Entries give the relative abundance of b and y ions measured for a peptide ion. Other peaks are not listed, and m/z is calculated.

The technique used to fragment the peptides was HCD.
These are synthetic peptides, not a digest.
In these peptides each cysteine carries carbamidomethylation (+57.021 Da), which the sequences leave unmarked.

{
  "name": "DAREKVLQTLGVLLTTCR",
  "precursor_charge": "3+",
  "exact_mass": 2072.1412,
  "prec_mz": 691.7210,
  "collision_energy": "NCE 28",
  "peaks": [[175.119, 5, "y1"], [187.071, 1, "b2"], [335.150, 5, "y2"], [343.172, 2, "b3"], [350.193, 2, "b6++"], [382.210, 3, "y6++"], [406.735, 5, "b7++"], [436.197, 17, "y3"], [470.764, 14, "b8++"], [472.215, 3, "b4"], [516.797, 2, "y9++"], [521.288, 25, "b9++"], [537.245, 61, "y4"], [567.321, 2, "y10++"], [577.830, 51, "b10++"], [600.310, 5, "b5"], [606.341, 22, "b11++"], [631.350, 3, "y11++"], [650.329, 83, "y5"], [655.875, 52, "b12++"], [699.378, 12, "b6"], [712.417, 43, "b13++"], [763.413, 84, "y6"], [768.959, 15, "b14++"], [812.462, 14, "b7"], [819.483, 5, "b15++"], [862.482, 21, "y7"], [919.503, 100, "y8"], [940.521, 8, "b8"], [1032.587, 20, "y9"], [1041.569, 3, "b9"], [1133.635, 15, "y10"], [1154.653, 2, "b10"], [1211.674, 1, "b11"], [1261.693, 2, "y11"], [1310.743, 1, "b12"]]
}

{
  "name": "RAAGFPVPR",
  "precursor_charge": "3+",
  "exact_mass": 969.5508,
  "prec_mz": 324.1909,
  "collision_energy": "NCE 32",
  "peaks": [[175.119, 53, "y1"], [228.146, 3, "b2"], [234.650, 14, "y4++"], [272.172, 89, "y2"], [299.183, 10, "b3"], [356.204, 100, "b4"], [371.240, 19, "y3"], [468.293, 68, "y4"], [503.272, 53, "b5"]]
}

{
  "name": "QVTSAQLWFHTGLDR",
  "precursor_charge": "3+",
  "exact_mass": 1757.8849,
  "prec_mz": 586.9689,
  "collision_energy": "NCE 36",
  "peaks": [[175.119, 53, "y1"], [228.134, 16, "b2"], [290.146, 6, "y2"], [329.182, 4, "b3"], [349.683, 22, "y6++"], [403.230, 3, "y3"], [423.217, 11, "y7++"], [460.251, 37, "y4"], [487.251, 4, "b5"], [516.257, 15, "y8++"], [561.299, 81, "y5"], [572.799, 12, "y9++"], [636.828, 4, "y10++"], [650.328, 4, "b11++"], [672.346, 9, "y11++"], [698.358, 92, "y6"], [715.862, 7, "y12++"], [766.386, 5, "y13++"], [845.426, 100, "y7"], [1031.506, 70, "y8"], [1144.590, 29, "y9"], [1272.648, 5, "y10"]]
}

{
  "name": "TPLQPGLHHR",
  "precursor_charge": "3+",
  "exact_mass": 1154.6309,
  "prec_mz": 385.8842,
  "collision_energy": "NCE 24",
  "peaks": [[175.119, 14, "y1"], [199.108, 17, "b2"], [225.122, 15, "y3++"], [312.178, 15, "y2"], [358.701, 100, "y6++"], [422.730, 15, "y7++"], [422.737, 15, "b8++"], [440.250, 9, "b4"], [449.237, 13, "y3"], [479.272, 62, "y8++"], [491.267, 5, "b9++"], [527.799, 53, "y9++"], [562.321, 3, "y4"], [619.342, 3, "y5"], [707.409, 3, "b7"], [716.395, 51, "y6"], [844.454, 4, "y7"], [844.468, 4, "b8"]]
}

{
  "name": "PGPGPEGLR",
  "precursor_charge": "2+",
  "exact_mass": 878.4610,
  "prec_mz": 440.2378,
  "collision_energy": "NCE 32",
  "peaks": [[155.081, 41, "b2"], [175.119, 9, "y1"], [252.134, 3, "b3"], [286.164, 27, "y5++"], [288.203, 1, "y2"], [309.156, 8, "b4"], [314.674, 6, "y6++"], [345.224, 19, "y3"], [363.201, 100, "y7++"], [391.711, 15, "y8++"], [474.267, 6, "y4"], [571.320, 47, "y5"], [628.341, 78, "y6"], [725.394, 47, "y7"], [782.416, 95, "y8"]]
}

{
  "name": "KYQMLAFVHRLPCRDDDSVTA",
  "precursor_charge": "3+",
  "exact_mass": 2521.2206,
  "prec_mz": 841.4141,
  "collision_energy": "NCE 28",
  "peaks": [[191.103, 23, "y2"], [292.166, 13, "b2"], [420.224, 5, "b3"], [664.349, 7, "b5"], [771.360, 7, "y13++"], [820.894, 6, "y14++"], [894.428, 24, "y15++"], [929.947, 43, "y16++"], [958.493, 5, "b15++"], [986.489, 38, "y17++"], [1052.009, 67, "y18++"], [1116.038, 100, "y19++"], [1117.036, 23, "b18++"], [1166.570, 11, "b19++"], [1197.570, 70, "y20++"]]
}